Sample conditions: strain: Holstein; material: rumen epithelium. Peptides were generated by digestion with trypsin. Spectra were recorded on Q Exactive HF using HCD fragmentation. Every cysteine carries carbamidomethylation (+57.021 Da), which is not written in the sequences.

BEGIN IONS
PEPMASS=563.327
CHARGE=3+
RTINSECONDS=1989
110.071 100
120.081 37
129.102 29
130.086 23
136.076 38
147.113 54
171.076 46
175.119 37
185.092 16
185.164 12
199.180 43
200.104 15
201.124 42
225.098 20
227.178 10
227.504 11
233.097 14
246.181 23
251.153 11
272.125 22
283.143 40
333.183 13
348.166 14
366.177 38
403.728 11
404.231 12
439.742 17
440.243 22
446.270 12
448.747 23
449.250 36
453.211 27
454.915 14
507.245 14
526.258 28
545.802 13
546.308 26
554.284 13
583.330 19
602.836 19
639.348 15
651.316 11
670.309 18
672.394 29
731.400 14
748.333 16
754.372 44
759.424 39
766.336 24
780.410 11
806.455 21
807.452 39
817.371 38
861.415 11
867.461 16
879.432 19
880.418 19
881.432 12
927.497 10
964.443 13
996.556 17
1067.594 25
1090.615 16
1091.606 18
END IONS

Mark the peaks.
y1 +R at 175.119; y3 +SA at 333.183; y4 +L at 446.270; y5 +H at 583.330; y9 at 996.556; y10 +A at 1067.594; y11^2 +H at 602.836; y14^2 +SGL at 731.400; b2 +LI at 227.178; a2 at 199.180; immonium H at 110.071

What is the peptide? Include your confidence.
LISGLHASINVHLSAR (confidence 0.99)

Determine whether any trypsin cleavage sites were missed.
Missed cleavages: none.

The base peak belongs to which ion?
For m/z 110.071, the assignment is immonium H: the immonium ion of histidine.

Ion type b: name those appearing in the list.
b2.